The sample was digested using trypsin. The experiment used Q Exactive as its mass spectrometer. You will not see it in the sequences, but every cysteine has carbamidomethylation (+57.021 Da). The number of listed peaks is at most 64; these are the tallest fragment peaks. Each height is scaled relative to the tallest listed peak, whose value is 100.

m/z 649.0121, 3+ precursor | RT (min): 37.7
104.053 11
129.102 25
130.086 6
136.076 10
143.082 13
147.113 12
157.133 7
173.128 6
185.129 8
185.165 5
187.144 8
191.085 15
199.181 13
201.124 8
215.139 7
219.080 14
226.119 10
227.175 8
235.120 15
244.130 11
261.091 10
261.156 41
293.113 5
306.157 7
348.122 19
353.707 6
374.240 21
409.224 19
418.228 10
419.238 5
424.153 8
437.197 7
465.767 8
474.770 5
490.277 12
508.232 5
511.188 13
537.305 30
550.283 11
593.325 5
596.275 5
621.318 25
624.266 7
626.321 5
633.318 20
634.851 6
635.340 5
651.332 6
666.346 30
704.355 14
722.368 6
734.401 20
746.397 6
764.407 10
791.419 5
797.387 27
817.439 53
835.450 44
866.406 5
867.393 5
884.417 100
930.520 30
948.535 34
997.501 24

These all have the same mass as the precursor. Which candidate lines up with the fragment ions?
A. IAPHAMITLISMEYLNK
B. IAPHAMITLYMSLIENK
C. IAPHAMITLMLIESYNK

It's A: IAPHAMITLISMEYLNK. Match counts for b and y ions: 17 for A, 12 for B and 12 for C.

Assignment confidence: very strong
Matched peaks:
imm M: 104.053
y1-H2O+: 129.102
y1-NH3+: 130.086
imm Y: 136.076
y1+: 147.113
a2+: 157.133
int(IS-CO): 173.128
b2+: 185.129
int(IT-CO): 187.144
int(SM-CO): 191.085
int(LI-CO): 199.181
int(IS): 201.124
int(IT): 215.139
int(SM): 219.080
int(LI): 227.175
int(PH): 235.120
y2-NH3+: 244.130
int(ME): 261.091
y2+: 261.156
int(EY): 293.113
int(APH): 306.157
int(SME): 348.122
y3+: 374.240
b8-H2O++: 409.224
b8++: 418.228
b4+: 419.238
int(MEY): 424.153
int(PHAM): 437.197
b9-H2O++: 465.767
b9++: 474.770
b5+: 490.277
int(SMEY): 511.188
y4+: 537.305
int(PHAMI): 550.283
a6+: 593.325
b6+: 621.318
int(PHAMIT): 651.332
y5+: 666.346
b7+: 734.401
y6+: 797.387
b8-H2O+: 817.439
b8+: 835.450
y7-H2O+: 866.406
y7-NH3+: 867.393
y7+: 884.417
b9-H2O+: 930.520
b9+: 948.535
y8+: 997.501